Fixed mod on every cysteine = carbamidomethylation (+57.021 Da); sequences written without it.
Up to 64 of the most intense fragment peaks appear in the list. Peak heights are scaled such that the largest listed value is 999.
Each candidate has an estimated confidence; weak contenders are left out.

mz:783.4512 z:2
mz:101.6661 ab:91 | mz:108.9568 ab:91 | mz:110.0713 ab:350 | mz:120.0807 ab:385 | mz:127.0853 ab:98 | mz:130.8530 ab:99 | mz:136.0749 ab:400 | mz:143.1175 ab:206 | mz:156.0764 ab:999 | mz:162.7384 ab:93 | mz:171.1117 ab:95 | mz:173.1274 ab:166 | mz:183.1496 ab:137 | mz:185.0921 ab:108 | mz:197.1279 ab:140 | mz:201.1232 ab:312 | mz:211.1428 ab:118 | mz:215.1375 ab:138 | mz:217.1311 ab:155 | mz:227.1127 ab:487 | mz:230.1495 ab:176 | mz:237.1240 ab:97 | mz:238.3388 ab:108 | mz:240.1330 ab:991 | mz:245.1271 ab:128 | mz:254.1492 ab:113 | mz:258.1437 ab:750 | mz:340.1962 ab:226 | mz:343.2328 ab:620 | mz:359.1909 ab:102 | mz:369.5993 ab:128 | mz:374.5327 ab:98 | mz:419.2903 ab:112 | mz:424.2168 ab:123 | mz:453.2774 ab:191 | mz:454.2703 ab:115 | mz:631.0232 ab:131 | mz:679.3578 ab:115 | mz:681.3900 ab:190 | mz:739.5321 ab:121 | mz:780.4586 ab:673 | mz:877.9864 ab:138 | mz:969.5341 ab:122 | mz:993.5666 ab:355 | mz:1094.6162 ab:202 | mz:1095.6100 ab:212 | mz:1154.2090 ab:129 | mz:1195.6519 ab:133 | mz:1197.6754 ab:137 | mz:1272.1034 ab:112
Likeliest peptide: LSGLTTNVVDIILAH (99%)
Modifications: none | Chemical formula: C70H120N18O22 | Intensity explained: 62% | Cleavages seen: 11 of 14 | Source protein: Protein NDRG3 (NDRG3, Q9UGV2) | Taxon: Homo sapiens | Precursor neutral mass: 1564.888 Da
Fragment matches: immonium H at 110.07; internal GL-CO at 143.12; y1 at 156.08; internal GL at 171.11; a2 at 173.13; internal LT-H2O at 197.13; b2 at 201.12; internal LT at 215.14; y2 at 227.11; a3 at 230.15; b3-H2O at 240.13; b3 at 258.14; y3 at 340.20; internal SGLT at 359.19; y4 at 453.28; y6 at 681.39; y7 at 780.46; y9 at 993.57; y10 at 1094.62; y10 M+1 at 1095.61; y11 at 1195.65

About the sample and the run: Species: Homo sapiens. Recorded for this sample: material: formalin-fixed paraffin-embedded tumor tissue; clinical group: diffuse large B-cell lymphoma; mixed: patient tumor and super-SILAC cell line standard; extract: tryptic peptides, strong anion exchange fractionation. Fragmentation: HCD.